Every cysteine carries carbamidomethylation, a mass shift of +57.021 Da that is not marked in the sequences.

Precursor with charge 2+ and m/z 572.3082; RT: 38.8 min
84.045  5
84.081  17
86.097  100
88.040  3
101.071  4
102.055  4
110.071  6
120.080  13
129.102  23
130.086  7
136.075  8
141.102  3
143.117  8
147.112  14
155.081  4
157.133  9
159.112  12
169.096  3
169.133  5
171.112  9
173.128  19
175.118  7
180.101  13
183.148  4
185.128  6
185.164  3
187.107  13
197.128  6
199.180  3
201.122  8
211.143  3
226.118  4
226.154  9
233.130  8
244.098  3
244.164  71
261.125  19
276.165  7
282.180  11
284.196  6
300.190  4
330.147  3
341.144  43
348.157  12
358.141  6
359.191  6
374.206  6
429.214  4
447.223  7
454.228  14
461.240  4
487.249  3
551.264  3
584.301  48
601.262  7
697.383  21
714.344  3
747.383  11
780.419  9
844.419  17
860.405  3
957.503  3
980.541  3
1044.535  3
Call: VSIM(ox)LPQDPK
Probability: 0.99
Alternatives: none found
Modifications: oxidation on M4
Monoisotopic mass: 1142.6005 Da
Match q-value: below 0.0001
Protein match: 40S ribosomal protein S3 (PTTT1_LOCUS48899, A0A8J9X6S6)
Species: Phaeodactylum tricornutum
Observed mass: 1142.602 Da
Residues the ladder does not order: none
Identified fragments: 84.045 = immonium Q-17, 84.081 = immonium K-17, 86.097 = immonium L/I, 88.040 = immonium D, 101.071 = immonium Q, 129.102 = y1-18, 130.086 = y1-17, 147.112 = y1, 159.112 = a2, 169.096 = b2-18, 173.128 = int. SI-28, 183.148 = int. LP-28, 187.107 = b2, 201.122 = int. SI, 211.143 = int. LP, 226.118 = int. PQ, 226.154 = y2-18, 233.130 = int. IM(ox)-28, 244.164 = y2, 261.125 = int. IM(ox), 282.180 = b3-18, 300.190 = b3, 330.147 = int. SIM(ox)-18, 341.144 = int. PQD, 348.157 = int. SIM(ox), 359.191 = y3, 374.206 = int. IM(ox)L, 429.214 = b4-18, 447.223 = b4, 454.228 = int. LPQD, 461.240 = int. SIM(ox)L, 487.249 = y4, 584.301 = y5, 697.383 = y6, 780.419 = y7-64, 844.419 = y7, 957.503 = y8, 980.541 = y9-64, 1044.535 = y9

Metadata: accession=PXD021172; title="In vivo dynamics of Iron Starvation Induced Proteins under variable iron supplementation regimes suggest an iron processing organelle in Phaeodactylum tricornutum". The specimen is from Phaeodactylum tricornutum. Sample details: material: cells. The protein sample was treated with trypsin for digestion. The mass spectrometer used for acquisition was Q Exactive Plus.